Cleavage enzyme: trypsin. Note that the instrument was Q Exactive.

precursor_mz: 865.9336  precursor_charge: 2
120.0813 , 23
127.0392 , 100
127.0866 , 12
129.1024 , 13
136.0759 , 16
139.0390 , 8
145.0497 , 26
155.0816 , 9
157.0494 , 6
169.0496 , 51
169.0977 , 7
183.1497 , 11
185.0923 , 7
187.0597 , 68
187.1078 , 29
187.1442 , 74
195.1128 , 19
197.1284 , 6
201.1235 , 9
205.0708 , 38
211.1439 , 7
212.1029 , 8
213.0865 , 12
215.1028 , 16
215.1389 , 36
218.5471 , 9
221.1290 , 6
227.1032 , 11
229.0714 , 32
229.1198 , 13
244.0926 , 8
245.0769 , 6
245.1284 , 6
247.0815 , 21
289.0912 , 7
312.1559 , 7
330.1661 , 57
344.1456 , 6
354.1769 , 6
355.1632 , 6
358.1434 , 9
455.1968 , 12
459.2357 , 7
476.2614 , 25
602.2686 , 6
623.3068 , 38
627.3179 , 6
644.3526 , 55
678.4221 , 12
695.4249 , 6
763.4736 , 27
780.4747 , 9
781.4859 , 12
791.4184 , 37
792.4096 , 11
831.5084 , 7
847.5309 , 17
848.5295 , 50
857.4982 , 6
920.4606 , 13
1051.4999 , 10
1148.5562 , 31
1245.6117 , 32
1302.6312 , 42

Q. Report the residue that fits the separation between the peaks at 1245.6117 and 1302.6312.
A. Difference 57.0195, in line with glycine (G) (residue mass 57.0215).

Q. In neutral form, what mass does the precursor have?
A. From (m/z − 1.00728) × 2 we get 1729.853 Da.

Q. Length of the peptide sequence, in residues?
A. The peptide is 16 residues long.

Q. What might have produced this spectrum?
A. TIDVGPPMEFPAPFGR
Estimated confidence: secure, 99%

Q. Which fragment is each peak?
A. immonium F at 120.08, a2 at 187.14, b2-H2O at 197.13, b2 at 215.14, b3-H2O at 312.16, b3 at 330.17, int. PME at 358.14, int. PPME at 455.20, y4-NH3 at 459.24, y4 at 476.26, int. PPMEF at 602.27, y11 2+ at 623.31, y6-NH3 at 627.32, y6 at 644.35, y7 at 791.42, y8 at 920.46, y9 at 1051.50, y10 at 1148.56, y11 at 1245.61, y12 at 1302.63